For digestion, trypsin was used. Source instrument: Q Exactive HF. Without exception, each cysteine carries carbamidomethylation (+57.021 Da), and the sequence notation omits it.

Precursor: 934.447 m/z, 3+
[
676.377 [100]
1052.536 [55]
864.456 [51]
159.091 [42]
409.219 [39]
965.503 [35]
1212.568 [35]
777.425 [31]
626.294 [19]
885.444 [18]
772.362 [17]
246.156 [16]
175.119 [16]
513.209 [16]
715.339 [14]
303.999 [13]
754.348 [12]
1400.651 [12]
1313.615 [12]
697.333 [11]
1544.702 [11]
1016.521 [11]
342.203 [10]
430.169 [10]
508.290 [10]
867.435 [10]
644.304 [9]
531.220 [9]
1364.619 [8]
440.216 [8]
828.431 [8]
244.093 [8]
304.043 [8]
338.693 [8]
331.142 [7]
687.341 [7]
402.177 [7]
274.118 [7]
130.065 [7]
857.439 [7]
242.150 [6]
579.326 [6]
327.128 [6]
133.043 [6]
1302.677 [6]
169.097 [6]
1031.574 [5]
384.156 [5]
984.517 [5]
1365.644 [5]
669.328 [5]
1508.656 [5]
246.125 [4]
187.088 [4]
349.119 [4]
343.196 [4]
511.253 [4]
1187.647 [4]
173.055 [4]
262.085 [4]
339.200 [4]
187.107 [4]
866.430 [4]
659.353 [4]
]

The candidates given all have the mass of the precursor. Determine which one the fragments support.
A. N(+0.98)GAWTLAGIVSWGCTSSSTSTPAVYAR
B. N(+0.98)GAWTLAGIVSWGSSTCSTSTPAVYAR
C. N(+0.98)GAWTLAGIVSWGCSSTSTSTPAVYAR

B, which is N(+0.98)GAWTLAGIVSWGSSTCSTSTPAVYAR. Count the b and y ions that match: 21 for A, 24 for B and 21 for C.

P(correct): 99%
Peak annotations:
* 133.043 = imm(C(cam))
* 159.091 = imm(W)
* 169.097 = int(PA)
* 173.055 = b2
* 175.119 = y1
* 187.107 = int(VS)
* 242.150 = int(LAG)
* 244.093 = b3
* 246.125 = int(SW-CO)
* 246.156 = y2
* 262.085 = int(TC)
* 274.118 = int(SW)
* 331.142 = int(SWG)
* 338.693 = y6++
* 343.196 = int(TLAG)
* 349.119 = int(STC)
* 402.177 = a4
* 409.219 = y3
* 430.169 = b4
* 508.290 = y4
* 513.209 = b5-H2O
* 531.220 = b5
* 579.326 = y5
* 626.294 = b6-H2O
* 644.304 = b6
* 659.353 = y6-NH3
* 676.377 = y6
* 687.341 = a7
* 697.333 = b7-H2O
* 715.339 = b7
* 754.348 = b8-H2O
* 772.362 = b8
* 777.425 = y7
* 864.456 = y8
* 867.435 = b9-H2O
* 885.444 = b9
* 965.503 = y9
* 984.517 = b10
* 1052.536 = y10
* 1212.568 = y11
* 1313.615 = y12
* 1400.651 = y13
* 1544.702 = y15